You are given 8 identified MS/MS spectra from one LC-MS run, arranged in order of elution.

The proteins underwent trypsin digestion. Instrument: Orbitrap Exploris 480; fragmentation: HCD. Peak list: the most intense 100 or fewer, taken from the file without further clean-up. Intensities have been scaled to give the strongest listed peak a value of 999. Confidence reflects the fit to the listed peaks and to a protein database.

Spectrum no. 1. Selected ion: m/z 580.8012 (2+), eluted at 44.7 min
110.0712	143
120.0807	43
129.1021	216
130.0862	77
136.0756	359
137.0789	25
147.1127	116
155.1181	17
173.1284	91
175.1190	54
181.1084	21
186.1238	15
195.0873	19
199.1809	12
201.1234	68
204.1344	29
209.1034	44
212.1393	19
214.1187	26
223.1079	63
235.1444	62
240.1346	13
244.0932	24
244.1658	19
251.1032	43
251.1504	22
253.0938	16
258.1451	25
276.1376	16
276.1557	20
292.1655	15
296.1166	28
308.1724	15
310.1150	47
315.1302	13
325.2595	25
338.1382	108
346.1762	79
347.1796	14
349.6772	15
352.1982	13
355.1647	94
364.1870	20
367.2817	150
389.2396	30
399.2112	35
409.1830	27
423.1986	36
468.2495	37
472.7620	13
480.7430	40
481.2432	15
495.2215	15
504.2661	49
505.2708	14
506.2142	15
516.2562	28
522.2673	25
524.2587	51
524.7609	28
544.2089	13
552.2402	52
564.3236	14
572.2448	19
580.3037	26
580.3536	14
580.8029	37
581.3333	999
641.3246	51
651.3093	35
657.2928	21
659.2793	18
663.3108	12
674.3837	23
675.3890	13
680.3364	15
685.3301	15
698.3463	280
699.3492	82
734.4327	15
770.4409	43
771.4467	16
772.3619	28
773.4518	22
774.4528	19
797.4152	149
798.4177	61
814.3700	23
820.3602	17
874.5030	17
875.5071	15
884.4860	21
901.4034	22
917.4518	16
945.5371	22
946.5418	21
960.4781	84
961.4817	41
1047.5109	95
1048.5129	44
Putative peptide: LSYVGHDLEK - 99%
Monoisotopic mass: 1159.5873 Da
Backbone bonds with an ion: 9 of 9
Ion assignments: 147.1127 -> y1, 276.1557 -> y2, 389.2396 -> y3, 504.2661 -> y4, 641.3246 -> y5, 698.3463 -> y6, 349.6772 -> y6++, 797.4152 -> y7, 399.2112 -> y7++, 960.4781 -> y8, 480.7430 -> y8++, 1047.5109 -> y9, 524.2587 -> y9++, 201.1234 -> b2, 364.1870 -> b3, 772.3619 -> b7, 129.1021 -> y1-H2O, 130.0862 -> y1-NH3, 258.1451 -> y2-H2O, 680.3364 -> y6-H2O, 346.1762 -> b3-H2O, 173.1284 -> a2, 580.8029 -> parent++, 195.0873 -> int GH, 223.1079 -> int SY-CO, 251.1032 -> int SY, 253.0938 -> int HD, 310.1150 -> int GHD, 409.1830 -> int VGHD, 423.1986 -> int GHDL, 495.2215 -> int HDLE, 110.0712 -> imm(H), 136.0756 -> imm(Y), 137.0789 -> imm(Y) isotope, 347.1796 -> b3-H2O isotope, 481.2432 -> y8++ isotope, 505.2708 -> y4 isotope, 524.7609 -> y9++ isotope, 699.3492 -> y6 isotope, 798.4177 -> y7 isotope, 961.4817 -> y8 isotope, 1048.5129 -> y9 isotope

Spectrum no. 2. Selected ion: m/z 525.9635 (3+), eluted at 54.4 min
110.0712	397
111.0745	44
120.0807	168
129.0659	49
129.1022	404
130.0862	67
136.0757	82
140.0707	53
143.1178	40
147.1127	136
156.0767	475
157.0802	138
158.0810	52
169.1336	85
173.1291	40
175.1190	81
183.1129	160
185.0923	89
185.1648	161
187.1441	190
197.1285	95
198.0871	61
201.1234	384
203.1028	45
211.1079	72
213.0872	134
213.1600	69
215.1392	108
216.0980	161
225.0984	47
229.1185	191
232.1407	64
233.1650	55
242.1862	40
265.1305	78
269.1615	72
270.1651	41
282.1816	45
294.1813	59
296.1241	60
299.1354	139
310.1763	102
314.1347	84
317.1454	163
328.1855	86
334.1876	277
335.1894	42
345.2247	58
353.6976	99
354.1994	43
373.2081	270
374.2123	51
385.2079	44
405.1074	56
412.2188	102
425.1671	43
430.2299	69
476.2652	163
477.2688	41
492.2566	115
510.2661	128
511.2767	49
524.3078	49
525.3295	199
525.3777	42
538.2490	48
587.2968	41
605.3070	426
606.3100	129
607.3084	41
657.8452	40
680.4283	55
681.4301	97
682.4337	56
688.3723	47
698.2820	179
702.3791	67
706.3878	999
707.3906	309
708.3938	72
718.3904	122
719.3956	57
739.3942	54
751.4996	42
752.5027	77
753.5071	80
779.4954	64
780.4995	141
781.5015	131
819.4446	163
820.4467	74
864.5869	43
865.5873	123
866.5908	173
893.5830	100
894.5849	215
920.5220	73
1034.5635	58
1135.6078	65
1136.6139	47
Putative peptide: EVVITNTIPVHPEK - 99%
Monoisotopic mass: 1574.8668 Da
Backbone bonds with an ion: 9 of 13
Ion assignments: 147.1127 -> y1, 373.2081 -> y3, 510.2661 -> y4, 706.3878 -> y6, 353.6976 -> y6++, 920.5220 -> y8, 1034.5635 -> y9, 1135.6078 -> y10, 229.1185 -> b2, 328.1855 -> b3, 129.1022 -> y1-H2O, 130.0862 -> y1-NH3, 492.2566 -> y4-H2O, 688.3723 -> y6-H2O, 211.1079 -> b2-H2O, 310.1763 -> b3-H2O, 524.3078 -> b5-H2O, 739.3942 -> b7-H2O, 201.1234 -> a2, 299.1354 -> int TNT-H2O, 317.1454 -> int TNT, 334.1876 -> int PVH, 430.2299 -> int ITNT, 110.0712 -> imm(H), 111.0745 -> imm(H) isotope, 335.1894 -> int PVH isotope, 354.1994 -> y6++ isotope, 374.2123 -> y3 isotope, 707.3906 -> y6 isotope, 708.3938 -> y6 2nd isotope, 1136.6139 -> y10 isotope
Probably co-isolated: ETTIEMLGR, charge 2, m/z 525.27; its peaks: 175.1190 -> y1, 232.1407 -> y2, 345.2247 -> y3, 476.2652 -> y4, 605.3070 -> y5, 718.3904 -> y6, 819.4446 -> y7

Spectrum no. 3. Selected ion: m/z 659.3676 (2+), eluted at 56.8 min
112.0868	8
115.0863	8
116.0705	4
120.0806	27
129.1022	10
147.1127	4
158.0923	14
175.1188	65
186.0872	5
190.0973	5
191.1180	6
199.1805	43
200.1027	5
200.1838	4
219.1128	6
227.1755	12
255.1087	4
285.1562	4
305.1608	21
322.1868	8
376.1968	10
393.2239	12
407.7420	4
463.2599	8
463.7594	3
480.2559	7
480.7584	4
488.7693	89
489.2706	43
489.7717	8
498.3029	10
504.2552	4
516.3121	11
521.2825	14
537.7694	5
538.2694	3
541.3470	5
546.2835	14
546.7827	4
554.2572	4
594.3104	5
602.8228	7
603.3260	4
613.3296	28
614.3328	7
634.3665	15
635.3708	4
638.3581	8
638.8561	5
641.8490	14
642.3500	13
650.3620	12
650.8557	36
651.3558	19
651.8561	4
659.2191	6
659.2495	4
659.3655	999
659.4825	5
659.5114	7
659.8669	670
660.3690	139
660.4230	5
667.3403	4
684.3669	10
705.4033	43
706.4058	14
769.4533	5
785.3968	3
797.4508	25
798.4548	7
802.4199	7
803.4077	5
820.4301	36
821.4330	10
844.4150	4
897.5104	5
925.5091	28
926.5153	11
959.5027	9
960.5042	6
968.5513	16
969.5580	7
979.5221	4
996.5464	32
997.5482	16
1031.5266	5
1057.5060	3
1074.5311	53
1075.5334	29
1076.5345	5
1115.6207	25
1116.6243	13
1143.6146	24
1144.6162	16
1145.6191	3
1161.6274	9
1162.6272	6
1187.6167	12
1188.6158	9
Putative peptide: LLDRDALQAFR - 99%
Monoisotopic mass: 1316.7201 Da
Backbone bonds with an ion: 10 of 10
Ion assignments: 175.1188 -> y1, 322.1868 -> y2, 393.2239 -> y3, 521.2825 -> y4, 634.3665 -> y5, 705.4033 -> y6, 820.4301 -> y7, 488.7693 -> y8++, 546.2835 -> y9++, 602.8228 -> y10++, 227.1755 -> b2, 498.3029 -> b4, 613.3296 -> b5, 684.3669 -> b6, 797.4508 -> b7, 925.5091 -> b8, 463.2599 -> b8++, 996.5464 -> b9, 1143.6146 -> b10, 158.0923 -> y1-NH3, 305.1608 -> y2-NH3, 376.1968 -> y3-NH3, 504.2552 -> y4-NH3, 802.4199 -> y7-H2O, 803.4077 -> y7-NH3, 959.5027 -> y8-NH3, 480.2559 -> y8-NH3++, 1074.5311 -> y9-NH3, 537.7694 -> y9-NH3++, 1187.6167 -> y10-NH3, 594.3104 -> y10-NH3++, 667.3403 -> b6-NH3, 979.5221 -> b9-NH3, 199.1805 -> a2, 769.4533 -> a7, 897.5104 -> a8, 968.5513 -> a9, 1115.6207 -> a10, 650.3620 -> parent-H2O++, 650.8557 -> parent-NH3++, 659.3655 -> parent++, 191.1180 -> int AF-CO, 200.1027 -> int QA, 219.1128 -> int AF, 112.0868 -> imm(R-NH3), 120.0806 -> imm(F), 200.1838 -> a2 isotope, 463.7594 -> b8++ isotope, 480.7584 -> y8-NH3++ isotope, 489.2706 -> y8++ isotope, 489.7717 -> y8++ 2nd isotope, 538.2694 -> y9-NH3++ isotope, 546.7827 -> y9++ isotope, 603.3260 -> y10++ isotope, 614.3328 -> b5 isotope, 635.3708 -> y5 isotope, 651.3558 -> parent-NH3++ isotope, 651.8561 -> parent-NH3++ 2nd isotope, 659.8669 -> parent++ isotope, 660.3690 -> parent++ 2nd isotope, 706.4058 -> y6 isotope, 798.4548 -> b7 isotope, 821.4330 -> y7 isotope, 926.5153 -> b8 isotope, 960.5042 -> y8-NH3 isotope, 969.5580 -> a9 isotope, 997.5482 -> b9 isotope, 1075.5334 -> y9-NH3 isotope, 1076.5345 -> y9-NH3 2nd isotope, 1116.6243 -> a10 isotope, 1144.6162 -> b10 isotope, 1145.6191 -> b10 2nd isotope, 1188.6158 -> y10-NH3 isotope

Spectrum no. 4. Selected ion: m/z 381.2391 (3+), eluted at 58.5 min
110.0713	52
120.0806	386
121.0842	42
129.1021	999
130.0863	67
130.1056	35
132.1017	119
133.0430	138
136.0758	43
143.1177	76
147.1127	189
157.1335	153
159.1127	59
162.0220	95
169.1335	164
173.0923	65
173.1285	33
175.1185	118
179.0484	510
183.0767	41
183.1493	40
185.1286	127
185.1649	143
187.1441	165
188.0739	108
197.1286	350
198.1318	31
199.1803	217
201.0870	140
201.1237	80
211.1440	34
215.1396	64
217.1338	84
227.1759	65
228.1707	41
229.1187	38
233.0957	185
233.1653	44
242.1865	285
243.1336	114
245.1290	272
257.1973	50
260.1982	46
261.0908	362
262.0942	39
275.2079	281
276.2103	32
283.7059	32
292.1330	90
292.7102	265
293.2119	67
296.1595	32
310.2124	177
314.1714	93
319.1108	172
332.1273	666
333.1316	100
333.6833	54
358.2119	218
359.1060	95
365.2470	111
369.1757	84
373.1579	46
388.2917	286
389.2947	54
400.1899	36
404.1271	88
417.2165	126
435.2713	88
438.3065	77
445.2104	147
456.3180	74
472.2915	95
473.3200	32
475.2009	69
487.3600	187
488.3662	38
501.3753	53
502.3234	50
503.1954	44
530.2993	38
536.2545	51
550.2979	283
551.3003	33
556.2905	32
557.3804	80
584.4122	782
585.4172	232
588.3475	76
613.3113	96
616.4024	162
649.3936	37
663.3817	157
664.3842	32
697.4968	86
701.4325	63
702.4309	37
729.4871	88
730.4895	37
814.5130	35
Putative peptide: MEALIPVLKK - 99%
Monoisotopic mass: 1140.6941 Da
Backbone bonds with an ion: 8 of 9
Ion assignments: 147.1127 -> y1, 275.2079 -> y2, 388.2917 -> y3, 487.3600 -> y4, 584.4122 -> y5, 292.7102 -> y5++, 697.4968 -> y6, 261.0908 -> b2, 332.1273 -> b3, 445.2104 -> b4, 129.1021 -> y1-H2O, 130.0863 -> y1-NH3, 257.1973 -> y2-H2O, 233.0957 -> a2, 417.2165 -> a4, 296.1595 -> int EAL-H2O, 310.2124 -> int IPV, 314.1714 -> int EAL, 438.3065 -> int PVLK, 130.1056 -> y1-H2O isotope, 262.0942 -> b2 isotope, 276.2103 -> y2 isotope, 293.2119 -> y5++ isotope, 333.1316 -> b3 isotope, 389.2947 -> y3 isotope, 488.3662 -> y4 isotope, 585.4172 -> y5 isotope

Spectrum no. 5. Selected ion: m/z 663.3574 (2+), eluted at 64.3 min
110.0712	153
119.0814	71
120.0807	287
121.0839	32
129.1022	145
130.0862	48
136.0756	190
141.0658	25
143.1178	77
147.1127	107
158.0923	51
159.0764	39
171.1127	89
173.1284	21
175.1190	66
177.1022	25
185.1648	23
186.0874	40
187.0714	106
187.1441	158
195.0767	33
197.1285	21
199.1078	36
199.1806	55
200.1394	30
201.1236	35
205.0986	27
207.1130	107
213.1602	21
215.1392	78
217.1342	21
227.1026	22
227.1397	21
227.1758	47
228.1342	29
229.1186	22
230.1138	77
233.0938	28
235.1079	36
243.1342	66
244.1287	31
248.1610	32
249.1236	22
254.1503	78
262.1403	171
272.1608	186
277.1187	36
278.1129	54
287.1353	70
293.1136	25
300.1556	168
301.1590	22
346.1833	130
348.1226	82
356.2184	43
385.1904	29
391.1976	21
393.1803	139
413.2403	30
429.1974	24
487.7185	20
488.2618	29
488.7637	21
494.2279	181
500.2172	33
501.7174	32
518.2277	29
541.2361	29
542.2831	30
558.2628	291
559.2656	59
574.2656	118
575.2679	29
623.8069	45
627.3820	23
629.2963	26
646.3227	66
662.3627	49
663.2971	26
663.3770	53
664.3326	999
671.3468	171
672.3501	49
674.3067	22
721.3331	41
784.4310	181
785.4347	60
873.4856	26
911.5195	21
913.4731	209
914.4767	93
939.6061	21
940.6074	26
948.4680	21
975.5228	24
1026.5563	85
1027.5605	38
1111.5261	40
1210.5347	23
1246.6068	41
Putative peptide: GELLEILPDGNR - 99%
Monoisotopic mass: 1324.6987 Da
Backbone bonds with an ion: 8 of 11
Ion assignments: 175.1190 -> y1, 346.1833 -> y3, 558.2628 -> y5, 671.3468 -> y6, 784.4310 -> y7, 913.4731 -> y8, 1026.5563 -> y9, 187.0714 -> b2, 300.1556 -> b3, 413.2403 -> b4, 542.2831 -> b5, 158.0923 -> y1-NH3, 541.2361 -> y5-NH3, 159.0764 -> a2, 272.1608 -> a3, 356.2184 -> int ELL, 301.1590 -> b3 isotope, 559.2656 -> y5 isotope, 672.3501 -> y6 isotope, 785.4347 -> y7 isotope, 914.4767 -> y8 isotope, 1027.5605 -> y9 isotope

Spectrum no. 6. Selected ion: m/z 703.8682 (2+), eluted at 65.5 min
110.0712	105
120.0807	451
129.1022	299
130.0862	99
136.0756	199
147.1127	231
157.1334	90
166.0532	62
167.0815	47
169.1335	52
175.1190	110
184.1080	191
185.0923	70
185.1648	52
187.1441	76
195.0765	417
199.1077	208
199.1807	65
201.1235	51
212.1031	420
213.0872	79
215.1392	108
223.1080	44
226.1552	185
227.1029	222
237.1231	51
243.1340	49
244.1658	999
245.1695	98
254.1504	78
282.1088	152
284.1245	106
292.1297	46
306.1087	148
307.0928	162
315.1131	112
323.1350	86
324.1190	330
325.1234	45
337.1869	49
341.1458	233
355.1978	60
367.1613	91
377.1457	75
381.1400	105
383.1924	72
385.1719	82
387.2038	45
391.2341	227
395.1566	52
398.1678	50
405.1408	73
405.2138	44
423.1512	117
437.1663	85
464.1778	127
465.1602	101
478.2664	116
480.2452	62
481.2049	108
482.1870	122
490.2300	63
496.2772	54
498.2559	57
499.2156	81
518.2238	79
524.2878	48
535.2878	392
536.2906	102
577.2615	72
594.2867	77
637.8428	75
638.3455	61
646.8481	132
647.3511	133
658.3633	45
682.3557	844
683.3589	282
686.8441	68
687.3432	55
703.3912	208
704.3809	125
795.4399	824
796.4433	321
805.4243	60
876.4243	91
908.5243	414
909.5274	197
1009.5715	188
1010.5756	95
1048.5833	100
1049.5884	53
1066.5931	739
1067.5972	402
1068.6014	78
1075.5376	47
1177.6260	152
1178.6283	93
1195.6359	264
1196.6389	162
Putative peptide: NPEGTIIFGSFPK - 99%
Monoisotopic mass: 1405.7242 Da
Backbone bonds with an ion: 12 of 12
Ion assignments: 147.1127 -> y1, 244.1658 -> y2, 391.2341 -> y3, 478.2664 -> y4, 535.2878 -> y5, 682.3557 -> y6, 795.4399 -> y7, 908.5243 -> y8, 1009.5715 -> y9, 1066.5931 -> y10, 1195.6359 -> y11, 646.8481 -> y12++, 212.1031 -> b2, 341.1458 -> b3, 398.1678 -> b4, 499.2156 -> b5, 129.1022 -> y1-H2O, 130.0862 -> y1-NH3, 226.1552 -> y2-H2O, 1048.5833 -> y10-H2O, 1177.6260 -> y11-H2O, 637.8428 -> y12-H2O++, 195.0765 -> b2-NH3, 323.1350 -> b3-H2O, 324.1190 -> b3-NH3, 381.1400 -> b4-NH3, 481.2049 -> b5-H2O, 482.1870 -> b5-NH3, 594.2867 -> b6-H2O, 184.1080 -> a2, 187.1441 -> int TI-CO, 199.1077 -> int PE-CO, 215.1392 -> int TI, 227.1029 -> int PE, 284.1245 -> int PEG, 292.1297 -> int FGS, 385.1719 -> int PEGT, 405.2138 -> int IFGS, 498.2559 -> int PEGTI, 120.0807 -> imm(F), 245.1695 -> y2 isotope, 325.1234 -> b3-NH3 isotope, 536.2906 -> y5 isotope, 638.3455 -> y12-H2O++ isotope, 647.3511 -> y12++ isotope, 683.3589 -> y6 isotope, 796.4433 -> y7 isotope, 909.5274 -> y8 isotope, 1010.5756 -> y9 isotope, 1049.5884 -> y10-H2O isotope, 1067.5972 -> y10 isotope, 1068.6014 -> y10 2nd isotope, 1178.6283 -> y11-H2O isotope, 1196.6389 -> y11 isotope

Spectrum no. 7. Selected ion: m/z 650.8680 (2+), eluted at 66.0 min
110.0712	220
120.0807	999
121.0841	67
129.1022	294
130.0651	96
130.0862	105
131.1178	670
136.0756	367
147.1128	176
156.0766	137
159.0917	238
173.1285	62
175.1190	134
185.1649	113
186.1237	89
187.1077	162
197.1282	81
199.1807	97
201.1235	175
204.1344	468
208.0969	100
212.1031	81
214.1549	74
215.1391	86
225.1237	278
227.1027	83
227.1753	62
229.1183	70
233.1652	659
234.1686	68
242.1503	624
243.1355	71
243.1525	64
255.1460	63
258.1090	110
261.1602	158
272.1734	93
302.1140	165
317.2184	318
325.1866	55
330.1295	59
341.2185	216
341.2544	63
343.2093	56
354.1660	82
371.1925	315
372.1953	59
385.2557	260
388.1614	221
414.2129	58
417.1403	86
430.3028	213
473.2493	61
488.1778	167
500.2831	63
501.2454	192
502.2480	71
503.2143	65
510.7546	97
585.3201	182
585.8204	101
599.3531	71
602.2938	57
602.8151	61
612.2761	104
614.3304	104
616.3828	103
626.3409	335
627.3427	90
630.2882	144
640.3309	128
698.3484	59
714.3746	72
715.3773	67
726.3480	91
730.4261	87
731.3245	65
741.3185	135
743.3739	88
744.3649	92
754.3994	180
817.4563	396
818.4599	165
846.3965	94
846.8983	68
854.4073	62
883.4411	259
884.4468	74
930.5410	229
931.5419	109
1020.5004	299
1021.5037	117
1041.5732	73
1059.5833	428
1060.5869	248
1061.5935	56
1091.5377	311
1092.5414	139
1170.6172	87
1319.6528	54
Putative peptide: LQEISNWLIGK - 99%
Monoisotopic mass: 1299.7187 Da
Backbone bonds with an ion: 9 of 10
Ion assignments: 147.1128 -> y1, 204.1344 -> y2, 317.2184 -> y3, 430.3028 -> y4, 616.3828 -> y5, 730.4261 -> y6, 817.4563 -> y7, 930.5410 -> y8, 1059.5833 -> y9, 242.1503 -> b2, 371.1925 -> b3, 129.1022 -> y1-H2O, 130.0862 -> y1-NH3, 186.1237 -> y2-H2O, 187.1077 -> y2-NH3, 599.3531 -> y5-NH3, 1041.5732 -> y9-H2O, 1170.6172 -> y10-NH3, 585.3201 -> y10-H2O++, 225.1237 -> b2-NH3, 354.1660 -> b3-NH3, 854.4073 -> b7-NH3, 214.1549 -> a2, 388.1614 -> int SNW, 414.2129 -> int NWL, 501.2454 -> int ISNW, 159.0917 -> imm(W), 243.1525 -> b2 isotope, 372.1953 -> b3 isotope, 502.2480 -> int ISNW isotope, 585.8204 -> y10-H2O++ isotope, 818.4599 -> y7 isotope, 931.5419 -> y8 isotope, 1060.5869 -> y9 isotope, 1061.5935 -> y9 2nd isotope
Probably co-isolated: FIADWDIAHEQPWAPR, charge 3, m/z 651.32; its peaks: 175.1190 -> y1, 261.1602 -> b2, 272.1734 -> y2, 343.2093 -> y3, 626.3409 -> y5, 754.3994 -> y6, 883.4411 -> y7, 1020.5004 -> y8, 1091.5377 -> y9, 1319.6528 -> y11

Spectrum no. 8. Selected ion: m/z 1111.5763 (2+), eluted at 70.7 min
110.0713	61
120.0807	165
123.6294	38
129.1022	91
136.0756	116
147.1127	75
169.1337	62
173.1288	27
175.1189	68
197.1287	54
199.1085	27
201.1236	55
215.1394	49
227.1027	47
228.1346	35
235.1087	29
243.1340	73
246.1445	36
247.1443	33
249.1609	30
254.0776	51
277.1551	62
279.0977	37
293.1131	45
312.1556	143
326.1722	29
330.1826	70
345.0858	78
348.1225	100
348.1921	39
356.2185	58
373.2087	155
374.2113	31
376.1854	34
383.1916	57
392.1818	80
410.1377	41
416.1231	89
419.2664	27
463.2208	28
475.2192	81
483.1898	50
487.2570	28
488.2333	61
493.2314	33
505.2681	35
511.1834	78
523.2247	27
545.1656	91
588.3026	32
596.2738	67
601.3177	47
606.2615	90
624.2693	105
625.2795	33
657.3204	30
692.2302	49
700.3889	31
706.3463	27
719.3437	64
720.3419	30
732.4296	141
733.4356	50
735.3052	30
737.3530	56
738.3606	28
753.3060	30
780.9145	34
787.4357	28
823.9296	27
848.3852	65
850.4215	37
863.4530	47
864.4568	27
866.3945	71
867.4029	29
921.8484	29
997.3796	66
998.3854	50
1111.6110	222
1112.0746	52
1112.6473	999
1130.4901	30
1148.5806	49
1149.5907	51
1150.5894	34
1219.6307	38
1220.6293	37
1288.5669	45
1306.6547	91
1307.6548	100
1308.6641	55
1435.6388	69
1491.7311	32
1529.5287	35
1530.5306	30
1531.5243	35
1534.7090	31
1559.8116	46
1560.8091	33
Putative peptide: ISFVESPENMDKIPELFVK - 90%
Monoisotopic mass: 2221.1341 Da
Backbone bonds with an ion: 6 of 18
Ion assignments: 147.1127 -> y1, 732.4296 -> y6, 1559.8116 -> y13, 823.9296 -> y14++, 201.1236 -> b2, 348.1921 -> b3, 129.1022 -> y1-H2O, 330.1826 -> b3-H2O, 737.3530 -> b13-NH3++, 173.1288 -> a2, 120.0807 -> imm(F), 733.4356 -> y6 isotope, 1560.8091 -> y13 isotope